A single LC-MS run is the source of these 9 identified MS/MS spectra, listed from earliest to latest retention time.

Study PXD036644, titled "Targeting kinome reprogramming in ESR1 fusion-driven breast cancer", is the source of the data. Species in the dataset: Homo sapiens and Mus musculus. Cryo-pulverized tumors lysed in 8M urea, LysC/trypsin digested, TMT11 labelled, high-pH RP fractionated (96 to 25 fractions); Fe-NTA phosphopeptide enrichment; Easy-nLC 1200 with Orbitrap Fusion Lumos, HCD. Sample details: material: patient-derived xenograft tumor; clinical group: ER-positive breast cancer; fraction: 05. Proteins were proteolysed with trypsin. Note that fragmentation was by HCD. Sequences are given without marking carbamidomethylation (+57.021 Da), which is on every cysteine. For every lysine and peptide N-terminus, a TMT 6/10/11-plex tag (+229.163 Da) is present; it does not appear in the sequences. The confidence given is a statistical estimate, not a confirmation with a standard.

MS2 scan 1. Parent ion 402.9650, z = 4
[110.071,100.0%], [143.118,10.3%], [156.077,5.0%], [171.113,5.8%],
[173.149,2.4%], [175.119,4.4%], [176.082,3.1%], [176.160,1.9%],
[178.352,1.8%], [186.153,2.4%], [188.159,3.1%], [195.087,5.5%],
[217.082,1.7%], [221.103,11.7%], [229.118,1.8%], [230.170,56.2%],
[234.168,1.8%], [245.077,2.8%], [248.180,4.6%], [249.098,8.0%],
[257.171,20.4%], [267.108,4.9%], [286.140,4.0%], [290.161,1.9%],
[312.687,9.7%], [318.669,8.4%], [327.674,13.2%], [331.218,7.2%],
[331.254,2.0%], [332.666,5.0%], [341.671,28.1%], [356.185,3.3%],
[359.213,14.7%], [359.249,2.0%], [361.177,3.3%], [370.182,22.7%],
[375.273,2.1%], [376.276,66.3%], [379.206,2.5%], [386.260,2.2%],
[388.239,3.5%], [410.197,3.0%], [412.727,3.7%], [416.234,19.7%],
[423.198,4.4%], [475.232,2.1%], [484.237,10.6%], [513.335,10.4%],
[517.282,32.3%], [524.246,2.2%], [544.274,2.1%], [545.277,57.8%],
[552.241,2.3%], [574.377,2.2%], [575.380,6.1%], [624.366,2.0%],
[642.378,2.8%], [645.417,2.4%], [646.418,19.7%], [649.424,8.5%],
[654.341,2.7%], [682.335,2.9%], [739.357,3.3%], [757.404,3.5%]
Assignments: imm H = 110.071; internal-GL-CO = 143.118; internal-GL = 171.113; internal-HG = 195.087; internal-DE-CO = 217.082; internal-LD = 229.118; intact tag = 230.170; internal-DE = 245.077; internal-EH-H2O = 249.098; y2 2+ = 257.171; internal-EH = 267.108; internal-GLD = 286.140; y3-H2O 2+ = 312.687; a1 = 331.218; b4-H2O 2+ = 332.666; b4 2+ = 341.671; b1 = 359.213; y1-NH3 = 359.249; b5-H2O 2+ = 361.177; b5 2+ = 370.182; y1 = 376.276; y4 2+ = 379.206; a2 = 388.239; b2 = 416.234; internal-HGLD = 423.198; b7-H2O 2+ = 475.232; b7 2+ = 484.237; y2 = 513.335; a3 = 517.282; b3 = 545.277; y3-H2O = 624.366; y3 = 642.378; a4 = 654.341; b4 = 682.335; b5 = 739.357; y4 = 757.404
Top hit: EGEHGLDEHK
Confidence: 0.99
Observed mass: 1607.831 Da

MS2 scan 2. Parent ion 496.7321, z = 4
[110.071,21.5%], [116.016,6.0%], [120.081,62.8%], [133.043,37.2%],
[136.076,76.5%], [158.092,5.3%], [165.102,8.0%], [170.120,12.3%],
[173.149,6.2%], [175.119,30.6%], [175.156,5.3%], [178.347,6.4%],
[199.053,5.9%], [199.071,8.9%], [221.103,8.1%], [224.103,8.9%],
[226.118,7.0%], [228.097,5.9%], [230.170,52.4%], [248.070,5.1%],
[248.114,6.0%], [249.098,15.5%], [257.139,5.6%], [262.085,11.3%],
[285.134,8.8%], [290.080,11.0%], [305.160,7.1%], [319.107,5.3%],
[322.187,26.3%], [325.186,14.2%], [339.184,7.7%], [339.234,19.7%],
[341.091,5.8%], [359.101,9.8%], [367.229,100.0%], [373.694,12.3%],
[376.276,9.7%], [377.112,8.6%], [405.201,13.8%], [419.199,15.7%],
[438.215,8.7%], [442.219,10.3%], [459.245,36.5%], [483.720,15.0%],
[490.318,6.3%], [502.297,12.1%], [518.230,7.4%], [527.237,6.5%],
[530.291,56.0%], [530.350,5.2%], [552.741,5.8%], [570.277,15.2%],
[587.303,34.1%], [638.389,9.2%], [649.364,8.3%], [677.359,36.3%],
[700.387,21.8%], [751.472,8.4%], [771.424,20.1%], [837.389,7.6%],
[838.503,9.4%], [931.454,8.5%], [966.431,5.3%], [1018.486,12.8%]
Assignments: imm H = 110.071; imm F = 120.081; imm C(cam) = 133.043; imm Y = 136.076; y1-NH3 = 158.092; y1 = 175.119; intact tag = 230.170; internal-SC = 248.070; internal-HF-CO = 257.139; internal-CE-CO = 262.085; internal-HF = 285.134; internal-CE = 290.080; y2-NH3 = 305.160; internal-SCA = 319.107; y2 = 322.187; b3 2+ = 339.184; a1 = 339.234; internal-CES-H2O = 359.101; b1 = 367.229; internal-CES = 377.112; b4 2+ = 419.199; y3-NH3 = 442.219; y3 = 459.245; b5 2+ = 483.720; a2 = 502.297; b6-H2O 2+ = 518.230; b6 2+ = 527.237; b2 = 530.291; y4-NH3 = 570.277; y4 = 587.303; a3 = 649.364; b3 = 677.359; y5 = 700.387; y6 = 771.424; b4 = 837.389; y7 = 931.454; b5 = 966.431; y8 = 1018.486
Top hit: HYFCESCALQHFR
Confidence: 0.99
Observed mass: 1982.899 Da

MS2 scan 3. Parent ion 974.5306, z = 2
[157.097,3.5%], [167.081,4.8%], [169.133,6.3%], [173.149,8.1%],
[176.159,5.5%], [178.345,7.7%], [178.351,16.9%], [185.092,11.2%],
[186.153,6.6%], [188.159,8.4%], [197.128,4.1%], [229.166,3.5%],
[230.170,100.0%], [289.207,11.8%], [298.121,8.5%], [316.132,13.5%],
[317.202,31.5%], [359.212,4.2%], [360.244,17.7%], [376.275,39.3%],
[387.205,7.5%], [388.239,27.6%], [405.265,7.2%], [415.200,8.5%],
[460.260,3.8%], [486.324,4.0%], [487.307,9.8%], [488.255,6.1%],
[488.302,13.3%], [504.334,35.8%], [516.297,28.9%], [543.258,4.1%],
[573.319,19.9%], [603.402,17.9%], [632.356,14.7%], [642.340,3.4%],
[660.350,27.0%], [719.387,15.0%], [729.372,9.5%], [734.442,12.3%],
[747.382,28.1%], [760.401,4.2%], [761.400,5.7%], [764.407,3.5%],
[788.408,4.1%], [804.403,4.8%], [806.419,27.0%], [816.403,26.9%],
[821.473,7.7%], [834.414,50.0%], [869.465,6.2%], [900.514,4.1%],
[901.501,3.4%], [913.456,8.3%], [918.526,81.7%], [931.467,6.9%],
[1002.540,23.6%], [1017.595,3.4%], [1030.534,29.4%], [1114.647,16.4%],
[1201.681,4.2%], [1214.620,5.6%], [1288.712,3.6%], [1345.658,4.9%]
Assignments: internal-SP-CO = 157.097; internal-SP-H2O = 167.081; internal-PV-CO = 169.133; internal-SP = 185.092; internal-PV = 197.128; intact tag = 230.170; a1 = 289.207; internal-PSM-H2O = 298.121; internal-PSM = 316.132; b1 = 317.202; a2 = 360.244; y1 = 376.275; b2 = 388.239; internal-VPSM = 415.200; y2-H2O = 486.324; y2-NH3 = 487.307; a3 = 488.302; y2 = 504.334; b3 = 516.297; internal-PSMVQ = 543.258; b4 = 573.319; y3 = 603.402; a5 = 632.356; b5-H2O = 642.340; b5 = 660.350; a6 = 719.387; b6-H2O = 729.372; y4 = 734.442; b6 = 747.382; a7 = 806.419; b7-H2O = 816.403; y5 = 821.473; b7 = 834.414; y6-H2O = 900.514; y6-NH3 = 901.501; b8-H2O = 913.456; y6 = 918.526; b8 = 931.467; a9 = 1002.540; y7 = 1017.595; b9 = 1030.534; y8 = 1114.647; y9 = 1201.681; b11 = 1214.620; y10 = 1288.712; b12 = 1345.658
Top hit: SAQGSSSPVPSMVQK
Confidence: 0.99
Observed mass: 1947.047 Da

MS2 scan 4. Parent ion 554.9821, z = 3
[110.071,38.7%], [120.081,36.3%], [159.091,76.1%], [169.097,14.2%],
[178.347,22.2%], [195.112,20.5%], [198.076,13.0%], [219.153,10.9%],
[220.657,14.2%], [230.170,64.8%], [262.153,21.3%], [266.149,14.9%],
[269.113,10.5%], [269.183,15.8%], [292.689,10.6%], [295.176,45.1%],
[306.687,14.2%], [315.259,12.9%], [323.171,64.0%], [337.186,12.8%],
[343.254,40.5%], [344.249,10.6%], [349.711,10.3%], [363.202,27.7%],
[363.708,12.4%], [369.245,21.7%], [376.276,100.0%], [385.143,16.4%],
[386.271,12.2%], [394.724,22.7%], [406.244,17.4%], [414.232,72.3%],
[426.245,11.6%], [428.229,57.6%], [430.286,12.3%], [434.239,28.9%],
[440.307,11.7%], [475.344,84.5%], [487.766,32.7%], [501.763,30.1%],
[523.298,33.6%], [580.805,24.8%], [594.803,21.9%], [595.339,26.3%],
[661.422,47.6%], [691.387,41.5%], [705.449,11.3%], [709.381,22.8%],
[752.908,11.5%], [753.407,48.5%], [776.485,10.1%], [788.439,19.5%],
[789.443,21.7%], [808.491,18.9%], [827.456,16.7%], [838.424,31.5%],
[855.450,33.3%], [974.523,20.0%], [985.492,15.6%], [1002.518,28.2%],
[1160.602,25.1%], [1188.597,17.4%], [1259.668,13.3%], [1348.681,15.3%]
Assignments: imm F = 120.081; imm W = 159.091; intact tag = 230.170; b3 2+ = 306.687; b4 2+ = 363.708; y1 = 376.276; b1 = 386.271; b5 2+ = 428.229; y2 = 475.344; b6 2+ = 501.763; b7 2+ = 594.803; b3-NH3 = 595.339; y3 = 661.422; b4-NH3 = 709.381; y4 = 808.491; a5 = 827.456; b5-NH3 = 838.424; b5 = 855.450; a6 = 974.523; b6-NH3 = 985.492; b6 = 1002.518; a7 = 1160.602; b7 = 1188.597; y8-H2O = 1259.668
Top hit: RPENEFWVK
Confidence: 0.99
Observed mass: 1661.924 Da
Looks chimeric with: LPPPAAPPPAPPPGR, 3+, precursor 554.33. Ions: y4 = 426.245; b2 = 440.307; y5 = 523.298; y7 = 691.387; b5 = 705.449; b6 = 776.485; y8 = 788.439

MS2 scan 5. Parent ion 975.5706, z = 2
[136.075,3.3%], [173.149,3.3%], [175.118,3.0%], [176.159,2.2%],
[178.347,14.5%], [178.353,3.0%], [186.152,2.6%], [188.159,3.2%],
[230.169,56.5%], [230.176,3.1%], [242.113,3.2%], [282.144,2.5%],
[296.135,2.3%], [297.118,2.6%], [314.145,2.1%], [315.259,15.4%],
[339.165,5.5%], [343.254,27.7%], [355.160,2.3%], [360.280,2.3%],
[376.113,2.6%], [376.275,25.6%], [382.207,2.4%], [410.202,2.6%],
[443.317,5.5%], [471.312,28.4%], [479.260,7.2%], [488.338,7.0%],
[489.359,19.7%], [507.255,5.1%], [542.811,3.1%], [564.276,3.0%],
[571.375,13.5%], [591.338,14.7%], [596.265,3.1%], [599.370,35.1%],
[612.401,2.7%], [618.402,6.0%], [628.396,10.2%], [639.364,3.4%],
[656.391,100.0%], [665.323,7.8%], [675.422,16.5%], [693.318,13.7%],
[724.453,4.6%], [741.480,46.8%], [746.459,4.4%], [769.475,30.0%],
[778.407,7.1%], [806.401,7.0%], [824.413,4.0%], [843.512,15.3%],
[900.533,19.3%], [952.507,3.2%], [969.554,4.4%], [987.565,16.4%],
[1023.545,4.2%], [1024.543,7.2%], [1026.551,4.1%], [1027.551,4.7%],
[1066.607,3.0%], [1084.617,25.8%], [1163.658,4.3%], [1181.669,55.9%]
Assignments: intact tag = 230.169; internal-PSG = 242.113; internal-PPS = 282.144; internal-QQG = 314.145; a1 = 315.259; internal-PPSG = 339.165; b1 = 343.254; internal-PAGE = 355.160; y1 = 376.275; internal-PSGPA = 410.202; a2 = 443.317; b2 = 471.312; y2 = 489.359; internal-PPSGPA = 507.255; y9 2+ = 542.811; a3 = 571.375; y10 2+ = 591.338; b3 = 599.370; y3 = 618.402; a4 = 628.396; b4-NH3 = 639.364; b4 = 656.391; y4 = 675.422; a5 = 741.480; y5 = 746.459; b5 = 769.475; y6 = 843.512; y7 = 900.533; y8-H2O = 969.554; y8 = 987.565; y9-H2O = 1066.607; y9 = 1084.617; y10-H2O = 1163.658; y10 = 1181.669
Top hit: LQQGIPPSGPAGELK
Confidence: 0.99
Observed mass: 1949.127 Da

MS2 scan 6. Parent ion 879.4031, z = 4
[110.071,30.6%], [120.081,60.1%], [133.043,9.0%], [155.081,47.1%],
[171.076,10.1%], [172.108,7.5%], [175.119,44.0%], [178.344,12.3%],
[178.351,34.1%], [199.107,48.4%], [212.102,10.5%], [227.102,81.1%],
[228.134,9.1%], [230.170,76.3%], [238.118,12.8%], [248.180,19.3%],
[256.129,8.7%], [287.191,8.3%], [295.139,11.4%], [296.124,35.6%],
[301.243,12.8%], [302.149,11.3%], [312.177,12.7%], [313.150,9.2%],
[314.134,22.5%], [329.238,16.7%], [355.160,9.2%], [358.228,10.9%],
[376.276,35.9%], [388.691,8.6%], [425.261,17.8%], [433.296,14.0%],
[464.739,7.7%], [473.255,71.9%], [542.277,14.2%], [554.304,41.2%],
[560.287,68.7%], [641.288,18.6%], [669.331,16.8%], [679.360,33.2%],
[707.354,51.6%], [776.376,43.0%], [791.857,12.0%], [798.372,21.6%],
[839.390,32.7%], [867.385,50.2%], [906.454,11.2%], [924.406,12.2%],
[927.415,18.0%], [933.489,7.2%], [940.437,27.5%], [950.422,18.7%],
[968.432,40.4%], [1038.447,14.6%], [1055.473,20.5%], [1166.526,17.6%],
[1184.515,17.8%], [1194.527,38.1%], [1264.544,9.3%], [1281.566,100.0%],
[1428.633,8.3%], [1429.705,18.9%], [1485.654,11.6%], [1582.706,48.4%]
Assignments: imm H = 110.071; imm F = 120.081; imm C(cam) = 133.043; internal-GP = 155.081; y1 = 175.119; internal-TP = 199.107; internal-GPG = 212.102; internal-PE = 227.102; intact tag = 230.170; internal-PGT-H2O = 238.118; internal-PGT = 256.129; b1 = 287.191; internal-PES-H2O = 296.124; internal-PGF = 302.149; y2 = 312.177; internal-GPGT = 313.150; internal-PES = 314.134; internal-PEQ = 355.160; b2 = 358.228; y3 = 425.261; b3 = 473.255; b4-H2O = 542.277; y4 = 554.304; b4 = 560.287; y10 2+ = 641.288; y5 = 669.331; a5 = 679.360; b5 = 707.354; y13 2+ = 791.857; y6 = 798.372; a6 = 839.390; b6 = 867.385; y7 = 927.415; a7 = 940.437; b7-H2O = 950.422; b7 = 968.432; y8-NH3 = 1038.447; y8 = 1055.473; a9 = 1166.526; y9 = 1184.515; b9 = 1194.527; y10-NH3 = 1264.544; y10 = 1281.566; y11 = 1428.633; y12 = 1485.654; y13 = 1582.706
Top hit: GADSFCTPEPESLGPGTPGFPEQEEDELHR
Confidence: 0.99
Observed mass: 3513.583 Da

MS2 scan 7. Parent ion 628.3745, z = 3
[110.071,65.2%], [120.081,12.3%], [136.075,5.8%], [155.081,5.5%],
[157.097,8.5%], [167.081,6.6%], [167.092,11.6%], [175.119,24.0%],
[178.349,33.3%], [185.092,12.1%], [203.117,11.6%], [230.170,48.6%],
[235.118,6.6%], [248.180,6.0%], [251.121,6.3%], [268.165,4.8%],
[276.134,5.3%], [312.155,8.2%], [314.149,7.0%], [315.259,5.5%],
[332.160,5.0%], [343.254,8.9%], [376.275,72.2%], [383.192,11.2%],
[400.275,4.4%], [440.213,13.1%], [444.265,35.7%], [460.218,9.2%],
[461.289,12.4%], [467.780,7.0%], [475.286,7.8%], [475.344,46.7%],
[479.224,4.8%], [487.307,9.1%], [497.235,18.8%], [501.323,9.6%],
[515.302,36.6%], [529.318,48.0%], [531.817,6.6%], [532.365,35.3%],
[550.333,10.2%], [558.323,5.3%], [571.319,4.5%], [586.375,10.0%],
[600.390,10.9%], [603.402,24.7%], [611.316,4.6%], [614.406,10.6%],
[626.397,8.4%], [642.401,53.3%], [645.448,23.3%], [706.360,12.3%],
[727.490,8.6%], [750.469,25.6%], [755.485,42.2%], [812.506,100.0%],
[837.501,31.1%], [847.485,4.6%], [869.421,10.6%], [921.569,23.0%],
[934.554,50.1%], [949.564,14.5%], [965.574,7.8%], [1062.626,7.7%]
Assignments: imm H = 110.071; imm F = 120.081; internal-PS-CO = 157.097; internal-PS-H2O = 167.081; internal-PS = 185.092; intact tag = 230.170; internal-HP = 235.118; internal-FQ = 276.134; internal-PSF-H2O = 314.149; a1 = 315.259; internal-PSF = 332.160; b1 = 343.254; y1 = 376.275; b2 = 400.275; internal-PSFQ = 460.218; y6 2+ = 467.780; b7 2+ = 475.286; y2 = 475.344; a3 = 501.323; b3 = 529.318; b9-H2O 2+ = 558.323; y3-NH3 = 586.375; y3 = 603.402; a4 = 614.406; b4 = 642.401; a5 = 727.490; y4 = 750.469; b5 = 755.485; b6 = 812.506; y5 = 837.501; a7 = 921.569; y6 = 934.554; b7 = 949.564
Top hit: LGELLGHPSFQVK
Confidence: 0.99
Observed mass: 1882.102 Da

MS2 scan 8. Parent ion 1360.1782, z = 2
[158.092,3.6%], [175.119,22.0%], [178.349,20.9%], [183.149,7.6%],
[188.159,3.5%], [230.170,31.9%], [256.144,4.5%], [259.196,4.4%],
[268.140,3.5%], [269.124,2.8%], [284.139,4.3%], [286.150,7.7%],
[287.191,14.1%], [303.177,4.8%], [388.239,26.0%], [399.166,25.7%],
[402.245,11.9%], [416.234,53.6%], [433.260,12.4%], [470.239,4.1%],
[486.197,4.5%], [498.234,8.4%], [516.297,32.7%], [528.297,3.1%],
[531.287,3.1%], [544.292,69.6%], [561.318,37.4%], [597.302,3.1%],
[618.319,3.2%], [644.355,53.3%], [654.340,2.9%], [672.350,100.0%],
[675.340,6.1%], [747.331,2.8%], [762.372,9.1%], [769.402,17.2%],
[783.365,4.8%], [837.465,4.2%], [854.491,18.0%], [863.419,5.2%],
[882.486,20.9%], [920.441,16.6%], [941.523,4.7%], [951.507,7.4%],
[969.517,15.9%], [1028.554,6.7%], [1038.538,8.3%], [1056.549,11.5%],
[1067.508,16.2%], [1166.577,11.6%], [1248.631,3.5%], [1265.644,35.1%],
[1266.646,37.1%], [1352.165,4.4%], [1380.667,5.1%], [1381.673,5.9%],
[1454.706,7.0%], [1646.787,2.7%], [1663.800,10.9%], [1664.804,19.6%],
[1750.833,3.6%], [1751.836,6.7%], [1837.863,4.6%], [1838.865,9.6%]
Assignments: y1-NH3 = 158.092; y1 = 175.119; intact tag = 230.170; internal-PW-CO = 256.144; a1 = 259.196; internal-PW = 284.139; y2-NH3 = 286.150; b1 = 287.191; y2 = 303.177; a2 = 388.239; internal-PWD = 399.166; y3 = 402.245; b2 = 416.234; internal-SPWD = 486.197; internal-PWDV = 498.234; a3 = 516.297; y4 = 531.287; b3 = 544.292; internal-PWDVV = 597.302; y5 = 618.319; a4 = 644.355; b4-H2O = 654.340; b4 = 672.350; y6 = 675.340; y7 = 762.372; b5 = 769.402; a6 = 854.491; y8 = 863.419; b6 = 882.486; y9 = 920.441; a7 = 941.523; b7-H2O = 951.507; b7 = 969.517; a8 = 1028.554; b8-H2O = 1038.538; b8 = 1056.549; y10 = 1067.508; y11 = 1166.577; y12 = 1265.644; y12 13C = 1266.646; y13 = 1380.667; y13 13C = 1381.673; b11 = 1454.706; y15-NH3 = 1646.787; y15 = 1663.800; y15 13C = 1664.804; y16 = 1750.833; y16 13C = 1751.836; y17 = 1837.863; y17 13C = 1838.865
Top hit: GEQQPISSPWDVVFGTSGSEVQR
Confidence: 0.99
Observed mass: 2718.342 Da

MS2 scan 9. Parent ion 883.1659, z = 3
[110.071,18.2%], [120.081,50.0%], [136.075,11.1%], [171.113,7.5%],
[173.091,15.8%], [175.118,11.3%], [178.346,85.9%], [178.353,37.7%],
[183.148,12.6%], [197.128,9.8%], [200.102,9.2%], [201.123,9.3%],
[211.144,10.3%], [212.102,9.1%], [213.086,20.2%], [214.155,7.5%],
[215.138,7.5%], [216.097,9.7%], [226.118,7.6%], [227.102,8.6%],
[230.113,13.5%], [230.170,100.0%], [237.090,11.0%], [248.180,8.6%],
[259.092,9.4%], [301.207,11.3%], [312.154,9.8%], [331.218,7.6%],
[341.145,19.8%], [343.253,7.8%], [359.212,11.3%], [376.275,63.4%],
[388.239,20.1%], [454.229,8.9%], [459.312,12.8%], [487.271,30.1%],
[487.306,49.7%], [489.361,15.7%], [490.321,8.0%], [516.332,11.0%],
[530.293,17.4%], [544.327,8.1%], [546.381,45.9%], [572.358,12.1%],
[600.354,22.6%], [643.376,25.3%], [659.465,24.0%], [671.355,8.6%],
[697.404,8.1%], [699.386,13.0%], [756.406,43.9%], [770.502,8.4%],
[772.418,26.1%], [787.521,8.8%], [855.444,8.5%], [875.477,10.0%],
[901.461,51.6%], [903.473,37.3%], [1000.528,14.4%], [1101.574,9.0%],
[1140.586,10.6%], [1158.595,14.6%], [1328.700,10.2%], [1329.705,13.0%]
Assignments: imm F = 120.081; intact tag = 230.170; y1 = 376.275; y2 = 489.361; b2 = 530.293; y3 = 546.381; b3 = 643.376; y4 = 659.465; y5-NH3 = 770.502; b4 = 772.418; y5 = 787.521; b5 = 901.461; b6 = 1000.528; b7 = 1101.574; b8-H2O = 1140.586; b8 = 1158.595; b10 = 1328.700; b10 13C = 1329.705
Top hit: NWIEEVTGLGIGTNFQLGLK
Confidence: 0.99
Observed mass: 2646.476 Da